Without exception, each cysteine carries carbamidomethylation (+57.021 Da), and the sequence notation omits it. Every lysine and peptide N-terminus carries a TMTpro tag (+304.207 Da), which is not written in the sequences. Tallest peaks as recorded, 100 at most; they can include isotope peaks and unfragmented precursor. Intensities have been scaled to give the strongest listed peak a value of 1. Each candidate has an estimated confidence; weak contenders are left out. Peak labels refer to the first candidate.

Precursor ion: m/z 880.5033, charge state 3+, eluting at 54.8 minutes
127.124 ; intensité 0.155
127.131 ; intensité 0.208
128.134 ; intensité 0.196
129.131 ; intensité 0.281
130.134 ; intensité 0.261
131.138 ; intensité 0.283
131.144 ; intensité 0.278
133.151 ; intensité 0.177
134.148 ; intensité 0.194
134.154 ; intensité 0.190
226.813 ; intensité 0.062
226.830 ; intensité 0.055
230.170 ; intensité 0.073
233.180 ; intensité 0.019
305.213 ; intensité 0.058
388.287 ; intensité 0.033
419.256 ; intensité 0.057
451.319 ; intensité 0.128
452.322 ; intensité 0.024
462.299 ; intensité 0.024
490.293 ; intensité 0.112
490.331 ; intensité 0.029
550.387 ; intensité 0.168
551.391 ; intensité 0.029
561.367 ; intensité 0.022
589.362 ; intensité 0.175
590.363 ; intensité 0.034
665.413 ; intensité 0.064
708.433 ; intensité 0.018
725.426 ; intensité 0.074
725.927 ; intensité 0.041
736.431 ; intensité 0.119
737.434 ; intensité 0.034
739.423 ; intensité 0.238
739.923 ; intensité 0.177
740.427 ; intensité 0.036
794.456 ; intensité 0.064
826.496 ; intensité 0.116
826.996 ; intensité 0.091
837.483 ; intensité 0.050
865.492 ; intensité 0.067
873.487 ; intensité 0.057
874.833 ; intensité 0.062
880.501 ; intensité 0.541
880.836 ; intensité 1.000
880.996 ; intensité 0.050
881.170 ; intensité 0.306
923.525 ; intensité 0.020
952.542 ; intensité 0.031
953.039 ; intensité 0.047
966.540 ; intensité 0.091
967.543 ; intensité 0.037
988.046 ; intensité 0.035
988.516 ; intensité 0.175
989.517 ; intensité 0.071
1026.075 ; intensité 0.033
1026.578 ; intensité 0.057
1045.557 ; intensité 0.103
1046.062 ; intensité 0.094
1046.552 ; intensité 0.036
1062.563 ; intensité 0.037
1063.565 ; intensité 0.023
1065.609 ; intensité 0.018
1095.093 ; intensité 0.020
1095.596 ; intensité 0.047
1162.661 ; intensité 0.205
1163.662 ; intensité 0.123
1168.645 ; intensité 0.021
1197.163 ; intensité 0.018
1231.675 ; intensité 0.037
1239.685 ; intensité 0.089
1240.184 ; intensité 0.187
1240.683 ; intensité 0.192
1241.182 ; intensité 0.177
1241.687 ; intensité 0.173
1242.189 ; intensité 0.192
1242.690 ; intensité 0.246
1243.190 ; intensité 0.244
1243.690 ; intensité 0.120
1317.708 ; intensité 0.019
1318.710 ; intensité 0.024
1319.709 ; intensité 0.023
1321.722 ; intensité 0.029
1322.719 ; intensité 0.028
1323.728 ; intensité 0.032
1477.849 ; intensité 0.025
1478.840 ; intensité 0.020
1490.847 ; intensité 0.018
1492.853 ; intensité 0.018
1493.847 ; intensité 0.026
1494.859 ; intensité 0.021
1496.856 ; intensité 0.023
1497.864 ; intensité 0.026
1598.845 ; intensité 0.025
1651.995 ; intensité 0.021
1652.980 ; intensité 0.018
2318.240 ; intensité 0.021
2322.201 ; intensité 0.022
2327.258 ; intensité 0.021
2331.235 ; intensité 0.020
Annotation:
| m/z | ion |
|---|---|
| 451.319 | y1 +K |
| 550.387 | y2 +V |
| 665.413 | y3 +D |
| 794.456 | y4 +E |
| 865.492 | y5 +A |
| 966.540 | y6 +T |
| 1065.609 | y7 +V |
| 1162.661 | y8 +P |
| 1651.995 | y10 +GK |
| 826.496 | y10++ |
| 952.542 | y12++ +HD |
| 1026.075 | y13++ +F |
| 419.256 | b1 +N |
| 490.293 | b2 +A |
| 589.362 | b3 +V |
| 736.431 | b4 +F |
| 873.487 | b5 +H |
| 988.516 | b6 +D |
| 1477.849 | b8 +GK |
| 739.423 | b8++ |
| 837.483 | b10++ +PV |
| 923.525 | b12++ +TA |
| 988.046 | b13++ +E |
| 1095.093 | b15++ +DV |
| 462.299 | a2 |
| 561.367 | a3 |
| 708.433 | a4 |
| 874.833 | p-NH3+++ |
| 880.501 | p+++ |
| 490.331 | int GK |
| 305.213 | tag ion |
| 127.124 | reporter ion |
| 127.131 | reporter ion |
| 128.134 | reporter ion |
| 129.131 | reporter ion |
| 130.134 | reporter ion |
| 131.138 | reporter ion |
| 131.144 | reporter ion |
| 133.151 | reporter ion |
| 134.148 | reporter ion |
| 134.154 | reporter ion |
| 452.322 | y1 isotope |
| 551.391 | y2 isotope |
| 590.363 | b3 isotope |
| 737.434 | b4 isotope |
| 739.923 | b8++ isotope |
| 740.427 | b8++ 2nd isotope |
| 826.996 | y10++ isotope |
| 880.836 | p+++ isotope |
| 881.170 | p+++ 2nd isotope |
| 953.039 | y12++ isotope |
| 967.543 | y6 isotope |
| 989.517 | b6 isotope |
| 1026.578 | y13++ isotope |
| 1095.596 | b15++ isotope |
| 1163.662 | y8 isotope |
| 1478.840 | b8 isotope |
Match: NAVFHDGKPVTAEDVK (confidence 99%)
Theoretical neutral mass: 2638.4900 Da; Precursor mass error: -0.7 ppm; Matched intensity: 72%; Bonds covered: 14 of 15; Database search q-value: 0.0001; Organism: Bdellovibrio bacteriovorus

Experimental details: In terms of species, the sample is from Bdellovibrio bacteriovorus HD100. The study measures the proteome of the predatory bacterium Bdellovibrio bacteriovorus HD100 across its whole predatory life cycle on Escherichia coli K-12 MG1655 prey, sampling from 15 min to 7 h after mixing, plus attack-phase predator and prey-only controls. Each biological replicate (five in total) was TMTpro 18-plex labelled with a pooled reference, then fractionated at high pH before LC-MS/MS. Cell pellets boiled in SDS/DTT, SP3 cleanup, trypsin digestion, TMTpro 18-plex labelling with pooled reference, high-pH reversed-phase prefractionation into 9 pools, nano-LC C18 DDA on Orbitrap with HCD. Sample details: strain: HD100 and K-12 MG1655; material: cell pellet; genotype: wild type; medium: Ca/HEPES buffer. Digestion of the proteins employed trypsin. Acquired on Orbitrap Fusion Lumos.